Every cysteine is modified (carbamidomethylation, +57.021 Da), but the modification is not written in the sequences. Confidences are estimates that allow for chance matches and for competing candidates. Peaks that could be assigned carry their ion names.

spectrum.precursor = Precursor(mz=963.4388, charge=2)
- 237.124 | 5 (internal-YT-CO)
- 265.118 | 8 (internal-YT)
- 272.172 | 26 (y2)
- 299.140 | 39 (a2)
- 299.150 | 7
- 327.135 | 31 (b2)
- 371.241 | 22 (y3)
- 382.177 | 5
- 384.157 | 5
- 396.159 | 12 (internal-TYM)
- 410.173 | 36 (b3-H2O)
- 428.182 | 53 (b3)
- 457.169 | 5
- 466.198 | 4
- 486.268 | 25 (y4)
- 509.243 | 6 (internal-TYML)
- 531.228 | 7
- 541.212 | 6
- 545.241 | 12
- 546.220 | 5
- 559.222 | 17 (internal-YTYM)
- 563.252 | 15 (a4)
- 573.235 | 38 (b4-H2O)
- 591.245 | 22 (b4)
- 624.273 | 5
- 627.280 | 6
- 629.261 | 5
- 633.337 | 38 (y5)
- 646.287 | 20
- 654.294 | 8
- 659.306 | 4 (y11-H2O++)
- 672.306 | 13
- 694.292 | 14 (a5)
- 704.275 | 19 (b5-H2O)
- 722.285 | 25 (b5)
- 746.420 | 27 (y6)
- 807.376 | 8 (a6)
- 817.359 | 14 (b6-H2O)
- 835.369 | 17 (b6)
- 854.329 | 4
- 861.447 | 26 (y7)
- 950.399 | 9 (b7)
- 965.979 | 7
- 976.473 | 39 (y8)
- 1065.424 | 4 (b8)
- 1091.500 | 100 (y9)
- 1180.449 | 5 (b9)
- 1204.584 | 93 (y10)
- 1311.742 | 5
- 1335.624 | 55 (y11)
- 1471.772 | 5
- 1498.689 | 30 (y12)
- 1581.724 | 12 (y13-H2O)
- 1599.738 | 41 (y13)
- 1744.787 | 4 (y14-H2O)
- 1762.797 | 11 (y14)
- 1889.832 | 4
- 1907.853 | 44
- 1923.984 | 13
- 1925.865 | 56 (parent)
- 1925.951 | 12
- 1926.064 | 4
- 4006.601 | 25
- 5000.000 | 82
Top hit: YYTYMLDDDLFDVPR (99%)
Formula: C89H124N18O28S
Precursor error: +4.0 ppm
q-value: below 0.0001
Order taken from the database: P14-R15

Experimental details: The origin of the sample is Adineta vaga. The sample: material: whole animal soluble protein extract. Enzyme: trypsin. Instrument | timsTOF Pro.